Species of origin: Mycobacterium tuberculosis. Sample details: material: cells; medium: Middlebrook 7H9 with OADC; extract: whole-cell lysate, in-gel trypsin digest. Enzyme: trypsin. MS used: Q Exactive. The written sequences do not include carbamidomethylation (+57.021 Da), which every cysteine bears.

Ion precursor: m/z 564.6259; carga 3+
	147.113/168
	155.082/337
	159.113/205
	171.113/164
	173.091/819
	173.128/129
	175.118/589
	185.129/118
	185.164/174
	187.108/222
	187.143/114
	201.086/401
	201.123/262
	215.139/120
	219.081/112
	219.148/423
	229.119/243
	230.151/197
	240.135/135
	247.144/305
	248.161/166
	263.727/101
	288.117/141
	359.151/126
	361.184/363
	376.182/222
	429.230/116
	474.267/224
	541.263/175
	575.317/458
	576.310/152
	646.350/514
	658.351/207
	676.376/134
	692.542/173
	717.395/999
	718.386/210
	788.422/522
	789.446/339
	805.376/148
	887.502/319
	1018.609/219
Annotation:
- y1, 175.118
- y3, 361.184
- y4, 474.267
- y5, 575.317
- y6, 646.350
- y7, 717.395
- y8, 788.422
- y9, 887.502
- b2, 187.108
- b7, 658.351
- b8, 805.376
- y4-NH3²⁺, 229.119
- a2, 159.113
- internal-AT-H2O, 155.082
- internal-VA, 171.113
- internal-AT, 173.091
- internal-SI-CO, 173.128
- internal-LA, 185.129
- internal-IT-CO, 187.143
- internal-SI, 201.123
- internal-IT, 215.139
- internal-AM(+15.99), 219.081
- internal-TDA, 288.117
Candidates:
1. VSITDAAM(+15.99)VAAATLADR (confident, 99%)
Calculated monoisotopic mass: 1690.8560 Da; Precursor error: -0.1 ppm; Matched intensity: 65%; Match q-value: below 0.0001; Protein match: ATP-dependent Clp protease ATP-binding subunit ClpC1 (clpC1, P9WPC9); Residues: 372-388; Protein's organism: Mycobacterium tuberculosis; Precursor neutral mass: 1690.856 Da; Order not shown by the fragments: V1-S2, I3-A7, A15-D16